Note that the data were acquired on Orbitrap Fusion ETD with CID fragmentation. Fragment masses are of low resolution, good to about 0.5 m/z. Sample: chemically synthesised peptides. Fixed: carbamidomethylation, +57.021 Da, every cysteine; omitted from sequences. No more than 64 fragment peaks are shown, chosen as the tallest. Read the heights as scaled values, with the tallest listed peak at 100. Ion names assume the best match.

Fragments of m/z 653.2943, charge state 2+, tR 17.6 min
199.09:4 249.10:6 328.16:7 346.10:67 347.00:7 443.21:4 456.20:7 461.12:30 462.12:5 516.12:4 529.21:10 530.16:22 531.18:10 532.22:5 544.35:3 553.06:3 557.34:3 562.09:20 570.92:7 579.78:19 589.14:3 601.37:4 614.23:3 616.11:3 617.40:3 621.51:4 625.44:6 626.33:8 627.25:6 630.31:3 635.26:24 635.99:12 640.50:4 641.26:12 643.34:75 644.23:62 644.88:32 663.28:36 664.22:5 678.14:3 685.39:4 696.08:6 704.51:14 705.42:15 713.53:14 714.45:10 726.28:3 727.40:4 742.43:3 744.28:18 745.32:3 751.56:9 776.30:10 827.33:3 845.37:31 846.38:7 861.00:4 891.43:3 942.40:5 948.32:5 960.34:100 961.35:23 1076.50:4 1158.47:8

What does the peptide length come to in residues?
Its length is 12 residues.

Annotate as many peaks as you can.
y2	249.10
y3-H2O	328.16
y3	346.10
y4-H2O	443.21
y4	461.12
y4 iso1	462.12
b10^2	529.21
b5	530.16
b5 iso1	531.18
y5	562.09
b11^2	579.78
b6-NH3	626.33
b6	643.34
y6	663.28
y6 iso1	664.22
b7-H2O	726.28
b7-NH3	727.40
b7	744.28
b7 iso1	745.32
y7	776.30
b8-H2O	827.33
b8	845.37
b8 iso1	846.38
y8	891.43
b9-H2O	942.40
y9	948.32
b9	960.34
b9 iso1	961.35
y10	1076.50
b11	1158.47

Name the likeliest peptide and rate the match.
NDKGDITTDPTE [confident]